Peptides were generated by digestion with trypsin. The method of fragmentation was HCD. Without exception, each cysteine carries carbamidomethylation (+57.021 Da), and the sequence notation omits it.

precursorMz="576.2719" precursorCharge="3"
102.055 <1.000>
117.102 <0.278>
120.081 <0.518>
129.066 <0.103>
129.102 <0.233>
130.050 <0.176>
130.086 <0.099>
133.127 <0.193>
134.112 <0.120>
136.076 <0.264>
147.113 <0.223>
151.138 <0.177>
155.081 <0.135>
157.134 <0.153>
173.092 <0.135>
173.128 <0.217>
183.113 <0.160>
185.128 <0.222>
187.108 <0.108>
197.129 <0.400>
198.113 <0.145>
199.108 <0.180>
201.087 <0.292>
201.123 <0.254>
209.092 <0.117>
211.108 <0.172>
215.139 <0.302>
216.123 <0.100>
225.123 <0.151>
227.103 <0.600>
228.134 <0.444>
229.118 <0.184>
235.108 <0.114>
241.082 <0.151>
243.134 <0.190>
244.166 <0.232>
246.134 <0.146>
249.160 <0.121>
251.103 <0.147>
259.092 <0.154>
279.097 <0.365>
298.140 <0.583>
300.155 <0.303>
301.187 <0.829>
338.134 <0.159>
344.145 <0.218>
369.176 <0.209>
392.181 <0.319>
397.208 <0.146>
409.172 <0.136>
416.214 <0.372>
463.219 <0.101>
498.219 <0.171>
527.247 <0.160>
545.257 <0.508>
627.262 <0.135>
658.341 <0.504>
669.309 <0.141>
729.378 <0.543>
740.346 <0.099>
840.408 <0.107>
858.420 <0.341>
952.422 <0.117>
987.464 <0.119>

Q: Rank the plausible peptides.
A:
  ELEPEAAEEALEN[Deamidated]GPK [high]

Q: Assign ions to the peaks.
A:
  102.055 a1
  129.102 y1-H2O
  130.086 y1-NH3
  147.113 y1
  215.139 a2
  225.123 b2-H2O
  243.134 b2
  244.166 y2
  298.140 PEA internal
  301.187 y3
  369.176 PEAA internal
  416.214 y4
  498.219 PEAAE internal
  527.247 y5-H2O
  545.257 y5
  627.262 PEAAEE internal
  658.341 y6
  669.309 b6
  729.378 y7
  740.346 b7
  840.408 y8-H2O
  858.420 y8
  987.464 y9

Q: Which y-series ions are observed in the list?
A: y1, y2, y3, y4, y5, y6, y7, y8 and y9.

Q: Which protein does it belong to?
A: Golgi resident protein GCP60 (ACBD3, Q9H3P7), residues 348 to 363.

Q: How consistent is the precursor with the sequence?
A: From the calculated m/z, 576.2721, an error of -0.4 ppm follows.

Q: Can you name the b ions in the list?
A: b2, b6 and b7.